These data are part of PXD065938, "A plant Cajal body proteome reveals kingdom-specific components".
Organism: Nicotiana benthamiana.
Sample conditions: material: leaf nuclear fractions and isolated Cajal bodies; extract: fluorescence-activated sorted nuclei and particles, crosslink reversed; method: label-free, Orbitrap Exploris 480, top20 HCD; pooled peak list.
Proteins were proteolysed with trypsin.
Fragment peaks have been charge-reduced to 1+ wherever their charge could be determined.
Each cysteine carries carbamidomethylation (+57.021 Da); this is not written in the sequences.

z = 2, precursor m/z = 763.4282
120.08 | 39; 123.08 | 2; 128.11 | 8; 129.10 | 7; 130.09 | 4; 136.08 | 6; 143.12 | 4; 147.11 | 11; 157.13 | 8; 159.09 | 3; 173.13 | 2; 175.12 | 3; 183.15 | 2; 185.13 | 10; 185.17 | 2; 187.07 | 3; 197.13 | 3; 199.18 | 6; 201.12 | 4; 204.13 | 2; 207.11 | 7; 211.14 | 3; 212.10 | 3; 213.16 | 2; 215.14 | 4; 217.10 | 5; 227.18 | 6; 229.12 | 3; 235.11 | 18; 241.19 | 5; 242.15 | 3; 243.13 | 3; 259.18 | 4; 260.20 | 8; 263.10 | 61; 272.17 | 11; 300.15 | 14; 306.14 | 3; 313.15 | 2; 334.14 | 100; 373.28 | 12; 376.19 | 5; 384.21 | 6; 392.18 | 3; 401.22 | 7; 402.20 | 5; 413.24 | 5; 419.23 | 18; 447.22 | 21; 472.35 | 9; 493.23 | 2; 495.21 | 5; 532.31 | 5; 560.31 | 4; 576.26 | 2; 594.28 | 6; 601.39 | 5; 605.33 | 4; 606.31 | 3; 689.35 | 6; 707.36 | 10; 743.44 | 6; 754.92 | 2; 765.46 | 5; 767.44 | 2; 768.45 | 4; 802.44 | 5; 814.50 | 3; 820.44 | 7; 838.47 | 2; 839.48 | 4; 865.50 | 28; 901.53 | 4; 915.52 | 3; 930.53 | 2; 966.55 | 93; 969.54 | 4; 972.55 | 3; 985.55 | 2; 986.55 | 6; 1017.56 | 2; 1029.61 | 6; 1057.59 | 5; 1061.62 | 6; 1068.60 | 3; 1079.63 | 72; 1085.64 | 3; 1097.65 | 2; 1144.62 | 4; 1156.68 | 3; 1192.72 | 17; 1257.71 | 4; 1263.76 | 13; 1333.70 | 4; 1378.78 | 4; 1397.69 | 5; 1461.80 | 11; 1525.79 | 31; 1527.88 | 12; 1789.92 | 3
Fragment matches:
mz,ion
147.11,y1 +K
260.20,y2 +L
373.28,y3 +L
472.35,y4 +V
601.39,y5 +E
865.50,y7 +TY
966.55,y8 +T
1079.63,y9 +L
1192.72,y10 +L
1263.76,y11 +A
1378.78,y12 +D
263.10,b2 +FD
334.14,b3 +A
447.22,b4 +L
560.31,b5 +L
129.10,y1-H2O
130.09,y1-NH3
1061.62,y9-H2O
235.11,a2
306.14,a3
419.23,a4
532.31,a5
754.92,precursor-NH3^2+
157.13,int AL-CO
185.13,int AL
185.17,int VL-CO
187.07,int DA
197.13,int LT-H2O
199.18,int LL-CO
201.12,int EV-CO
213.16,int VL
215.14,int LT
227.18,int LL
229.12,int EV
300.15,int DAL
392.18,int YEV
413.24,int DALL
493.23,int TYEV
495.21,int TTYE
120.08,F immonium
136.08,Y immonium
What it could be:
1. FDALLTTYEVLLK - 0.99
Mods: none
Theoretical neutral mass: 1524.8439 Da